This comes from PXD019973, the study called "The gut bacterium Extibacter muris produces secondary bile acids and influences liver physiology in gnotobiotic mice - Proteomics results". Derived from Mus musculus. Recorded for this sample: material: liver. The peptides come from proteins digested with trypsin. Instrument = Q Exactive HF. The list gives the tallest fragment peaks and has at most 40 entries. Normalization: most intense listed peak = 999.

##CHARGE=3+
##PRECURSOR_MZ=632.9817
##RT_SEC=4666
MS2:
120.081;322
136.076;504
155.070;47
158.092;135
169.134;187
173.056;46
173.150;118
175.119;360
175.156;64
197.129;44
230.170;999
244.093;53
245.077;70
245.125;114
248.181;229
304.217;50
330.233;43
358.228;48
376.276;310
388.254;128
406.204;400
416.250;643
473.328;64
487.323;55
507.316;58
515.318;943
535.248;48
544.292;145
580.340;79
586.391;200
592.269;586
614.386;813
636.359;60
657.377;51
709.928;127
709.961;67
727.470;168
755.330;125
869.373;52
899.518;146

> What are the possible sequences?
[TMT6plex]-WVVIGDENYGEGSSR [0.99]

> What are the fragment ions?
136.08 (Y immonium), 158.09 (y1-NH3), 173.06 (int. GD), 175.12 (y1), 230.17 (intact tag), 244.09 (int. EN), 245.08 (int. DE), 245.13 (y2-NH3), 388.25 (a1), 406.20 (y4), 416.25 (b1), 487.32 (a2), 515.32 (b2), 535.25 (y5), 586.39 (a3), 592.27 (y6), 614.39 (b3), 727.47 (b4), 755.33 (y7), 869.37 (y8), 899.52 (b6)

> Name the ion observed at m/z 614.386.
mz=614.386; ion=b3; description=the first 3 residues (WVV), charge 1+

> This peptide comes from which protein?
Aconitate hydratase, mitochondrial (Aco2, Q99KI0), residues 657 to 671.

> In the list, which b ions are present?
b1, b2, b3, b4 and b6.